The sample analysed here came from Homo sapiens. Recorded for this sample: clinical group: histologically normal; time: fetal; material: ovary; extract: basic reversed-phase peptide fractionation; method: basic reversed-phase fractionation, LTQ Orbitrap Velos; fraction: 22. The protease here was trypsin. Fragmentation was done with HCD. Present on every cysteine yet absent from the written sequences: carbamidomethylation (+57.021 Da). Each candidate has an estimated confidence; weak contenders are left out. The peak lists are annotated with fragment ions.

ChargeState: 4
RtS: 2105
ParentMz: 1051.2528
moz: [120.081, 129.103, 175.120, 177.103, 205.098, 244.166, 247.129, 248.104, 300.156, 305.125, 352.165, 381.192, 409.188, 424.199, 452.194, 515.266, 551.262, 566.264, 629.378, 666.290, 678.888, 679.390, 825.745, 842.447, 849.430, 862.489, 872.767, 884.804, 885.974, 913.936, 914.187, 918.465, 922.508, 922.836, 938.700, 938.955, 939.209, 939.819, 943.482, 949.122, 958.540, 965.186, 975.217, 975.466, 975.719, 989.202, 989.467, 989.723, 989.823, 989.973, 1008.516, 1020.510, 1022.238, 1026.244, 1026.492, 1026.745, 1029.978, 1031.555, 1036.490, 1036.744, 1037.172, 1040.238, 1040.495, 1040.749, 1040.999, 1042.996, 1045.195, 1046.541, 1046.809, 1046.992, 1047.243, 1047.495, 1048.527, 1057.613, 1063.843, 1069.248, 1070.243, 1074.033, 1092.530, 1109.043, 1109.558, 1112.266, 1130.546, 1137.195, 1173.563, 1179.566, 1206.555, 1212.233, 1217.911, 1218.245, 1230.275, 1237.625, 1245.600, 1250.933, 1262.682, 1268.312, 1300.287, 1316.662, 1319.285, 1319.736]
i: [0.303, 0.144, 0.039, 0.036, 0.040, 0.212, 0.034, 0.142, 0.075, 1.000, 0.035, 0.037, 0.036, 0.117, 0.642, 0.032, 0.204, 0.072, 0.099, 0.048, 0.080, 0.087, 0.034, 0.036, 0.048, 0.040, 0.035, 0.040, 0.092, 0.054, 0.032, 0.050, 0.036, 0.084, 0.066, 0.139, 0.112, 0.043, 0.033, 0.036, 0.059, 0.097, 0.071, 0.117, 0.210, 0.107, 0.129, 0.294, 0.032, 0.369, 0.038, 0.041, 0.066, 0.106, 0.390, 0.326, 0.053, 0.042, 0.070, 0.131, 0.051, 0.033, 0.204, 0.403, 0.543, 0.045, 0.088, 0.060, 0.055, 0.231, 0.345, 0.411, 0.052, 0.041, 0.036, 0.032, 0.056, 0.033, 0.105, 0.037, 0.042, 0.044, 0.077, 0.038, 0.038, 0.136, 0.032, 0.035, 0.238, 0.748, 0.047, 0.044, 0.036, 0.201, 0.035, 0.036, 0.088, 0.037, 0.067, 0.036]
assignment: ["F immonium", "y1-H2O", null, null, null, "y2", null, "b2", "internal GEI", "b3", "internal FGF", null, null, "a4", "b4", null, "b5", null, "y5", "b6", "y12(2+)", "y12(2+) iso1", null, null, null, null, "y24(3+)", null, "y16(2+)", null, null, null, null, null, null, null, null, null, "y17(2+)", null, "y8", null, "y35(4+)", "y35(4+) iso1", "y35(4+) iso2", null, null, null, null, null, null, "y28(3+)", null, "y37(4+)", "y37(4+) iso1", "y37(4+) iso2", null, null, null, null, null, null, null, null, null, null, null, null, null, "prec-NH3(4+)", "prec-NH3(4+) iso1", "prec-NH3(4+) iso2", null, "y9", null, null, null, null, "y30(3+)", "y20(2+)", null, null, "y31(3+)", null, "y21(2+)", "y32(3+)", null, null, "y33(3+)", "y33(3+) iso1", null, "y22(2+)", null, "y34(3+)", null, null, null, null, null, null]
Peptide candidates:
1. (carb)-GFGFVDFNSEEDAKAAKEAMEDGEIDGNKVTLDWAKPK [near certain]
Formula: C184H277N47O64S
Explained intensity: 60%
From protein: Nucleolin (NCL, P19338)
Measured neutral mass: 4200.982 Da